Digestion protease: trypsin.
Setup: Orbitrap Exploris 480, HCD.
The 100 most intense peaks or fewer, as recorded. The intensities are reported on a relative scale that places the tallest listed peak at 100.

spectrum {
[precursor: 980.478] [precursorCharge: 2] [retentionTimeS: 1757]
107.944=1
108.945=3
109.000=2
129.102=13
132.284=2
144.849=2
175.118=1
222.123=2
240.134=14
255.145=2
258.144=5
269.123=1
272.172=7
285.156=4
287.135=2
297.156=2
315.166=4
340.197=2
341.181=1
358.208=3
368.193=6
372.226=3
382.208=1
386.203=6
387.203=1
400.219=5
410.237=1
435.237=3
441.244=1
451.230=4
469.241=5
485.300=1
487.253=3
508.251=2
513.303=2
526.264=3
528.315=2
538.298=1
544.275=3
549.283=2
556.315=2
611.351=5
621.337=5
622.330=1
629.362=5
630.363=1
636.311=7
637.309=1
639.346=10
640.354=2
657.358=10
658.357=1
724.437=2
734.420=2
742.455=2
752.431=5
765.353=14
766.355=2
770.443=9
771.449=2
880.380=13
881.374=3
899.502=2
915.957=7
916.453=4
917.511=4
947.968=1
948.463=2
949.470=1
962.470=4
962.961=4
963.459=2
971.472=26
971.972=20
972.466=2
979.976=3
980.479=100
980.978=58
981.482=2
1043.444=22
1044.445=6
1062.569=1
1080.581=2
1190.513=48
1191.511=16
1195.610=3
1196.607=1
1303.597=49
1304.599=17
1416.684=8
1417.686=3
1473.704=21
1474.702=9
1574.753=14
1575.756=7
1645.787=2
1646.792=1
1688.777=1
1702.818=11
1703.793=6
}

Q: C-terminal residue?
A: R, arginine.

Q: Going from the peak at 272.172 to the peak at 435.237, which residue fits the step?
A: The two peaks differ by 163.065; this matches tyrosine (Y), residue mass 163.063.

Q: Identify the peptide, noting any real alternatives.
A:
  EKGATGIIFYDESNYPR (secure)

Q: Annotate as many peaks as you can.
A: y1 at 175.118, b2-18 at 240.134, y2-17 at 255.145, b2 at 258.144, y2 at 272.172, int GATG at 287.135, b3-18 at 297.156, b3 at 315.166, a4 at 358.208, b4-18 at 368.193, b4 at 386.203, b4 iso1 at 387.203, y3 at 435.237, b5-18 at 469.241, b5 at 487.253, b6-18 at 526.264, b6 at 544.275, y4 at 549.283, a7 at 629.362, a7 iso1 at 630.363, y5 at 636.311, y5 iso1 at 637.309, b7-18 at 639.346, b7-18 iso1 at 640.354, b7 at 657.358, b7 iso1 at 658.357, b8-18 at 752.431, y6 at 765.353, y6 iso1 at 766.355, b8 at 770.443, b8 iso1 at 771.449, y7 at 880.380, b9-18 at 899.502, y16^2+ at 915.957, y16^2+ iso1 at 916.453, b9 at 917.511, p-18^2+ at 971.472, p-18^2+ iso1 at 971.972, p-18^2+ iso2 at 972.466, p^2+ at 980.479, p^2+ iso1 at 980.978, p^2+ iso2 at 981.482, y8 at 1043.444, y8 iso1 at 1044.445, b10-18 at 1062.569, b10 at 1080.581, y9 at 1190.513, y9 iso1 at 1191.511, b11 at 1195.610, b11 iso1 at 1196.607, y10 at 1303.597, y10 iso1 at 1304.599, y11 at 1416.684, y11 iso1 at 1417.686, y12 at 1473.704, y12 iso1 at 1474.702, y13 at 1574.753, y13 iso1 at 1575.756, y14 at 1645.787, y14 iso1 at 1646.792, b15 at 1688.777, y15 at 1702.818

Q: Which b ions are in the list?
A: b2, b3, b4, b5, b6, b7, b8, b9, b10, b11 and b15.

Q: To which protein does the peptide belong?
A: Peptidase M28 (Celly_3141, F0RE03, Cellulophaga lytica), residues 202 to 218.

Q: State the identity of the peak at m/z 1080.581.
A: What appears at m/z 1080.581 is b10, namely the first 10 residues (EKGATGIIFY), charge 1+.